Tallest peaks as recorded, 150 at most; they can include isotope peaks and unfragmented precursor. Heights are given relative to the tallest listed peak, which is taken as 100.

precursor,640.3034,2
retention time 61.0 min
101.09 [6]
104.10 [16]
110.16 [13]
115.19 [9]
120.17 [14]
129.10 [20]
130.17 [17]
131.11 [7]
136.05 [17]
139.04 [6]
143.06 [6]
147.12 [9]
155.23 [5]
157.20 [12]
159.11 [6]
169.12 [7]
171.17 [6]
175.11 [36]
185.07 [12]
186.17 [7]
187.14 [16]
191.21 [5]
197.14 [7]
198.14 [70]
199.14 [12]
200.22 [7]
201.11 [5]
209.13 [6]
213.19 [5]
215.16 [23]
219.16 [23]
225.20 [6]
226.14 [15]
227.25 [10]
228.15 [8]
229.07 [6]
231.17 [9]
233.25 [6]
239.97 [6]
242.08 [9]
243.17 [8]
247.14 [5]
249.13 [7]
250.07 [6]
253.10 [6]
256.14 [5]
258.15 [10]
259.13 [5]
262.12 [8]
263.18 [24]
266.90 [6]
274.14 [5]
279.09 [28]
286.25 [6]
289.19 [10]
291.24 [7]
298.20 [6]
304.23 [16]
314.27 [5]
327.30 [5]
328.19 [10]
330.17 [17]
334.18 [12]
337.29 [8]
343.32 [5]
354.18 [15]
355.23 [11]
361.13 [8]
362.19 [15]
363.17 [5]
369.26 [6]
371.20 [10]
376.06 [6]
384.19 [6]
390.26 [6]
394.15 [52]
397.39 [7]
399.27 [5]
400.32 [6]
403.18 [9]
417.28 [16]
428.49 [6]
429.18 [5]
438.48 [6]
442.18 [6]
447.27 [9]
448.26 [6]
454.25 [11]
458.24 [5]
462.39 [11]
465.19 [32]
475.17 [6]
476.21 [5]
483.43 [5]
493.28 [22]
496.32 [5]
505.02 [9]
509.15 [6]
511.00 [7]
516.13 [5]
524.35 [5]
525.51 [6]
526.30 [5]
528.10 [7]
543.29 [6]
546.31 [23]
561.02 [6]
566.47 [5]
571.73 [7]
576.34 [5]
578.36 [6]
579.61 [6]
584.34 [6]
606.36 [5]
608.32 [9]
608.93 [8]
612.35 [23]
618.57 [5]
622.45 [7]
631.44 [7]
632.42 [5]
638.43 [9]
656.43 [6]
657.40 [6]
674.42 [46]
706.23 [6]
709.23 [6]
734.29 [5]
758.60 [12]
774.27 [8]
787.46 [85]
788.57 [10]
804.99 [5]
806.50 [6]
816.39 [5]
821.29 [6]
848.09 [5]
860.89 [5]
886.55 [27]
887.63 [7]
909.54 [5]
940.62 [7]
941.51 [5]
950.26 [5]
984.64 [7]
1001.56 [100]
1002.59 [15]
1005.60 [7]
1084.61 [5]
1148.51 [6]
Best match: MM[+15.9949]DVIQEIER
Confidence in the match: weak, 55%
Lower-ranked matches: M[+15.9949]MDVIQEIER (weak, 45%)
Neutral mass: 1278.592 Da
Peaks accounted for, taking the likeliest candidate:
y8 1001.56
y6 787.46
b3 394.15
y5 674.42
y1 175.11
a4 465.19
b2 279.09
y7 886.55
y4 546.31
b4 493.28
y3 417.28
y2 304.23
y8+i 1002.59
y1-H2O 157.20
y6+i 788.57
y7+i 887.63
y9 1148.51
b4-H2O 475.17
b3-H2O 376.06
y5-H2O 656.43
y3-H2O 399.27
b5 606.36
b6 734.29

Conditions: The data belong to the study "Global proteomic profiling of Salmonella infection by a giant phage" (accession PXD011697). Sample details: organism: Salmonella enterica serovar Typhimurium; material: cells; medium: M9CA medium with glucose. The proteins were cleaved with trypsin. Instrument for these spectra: Orbitrap Fusion Lumos. The fragment scans are low resolution (about ±0.5 m/z).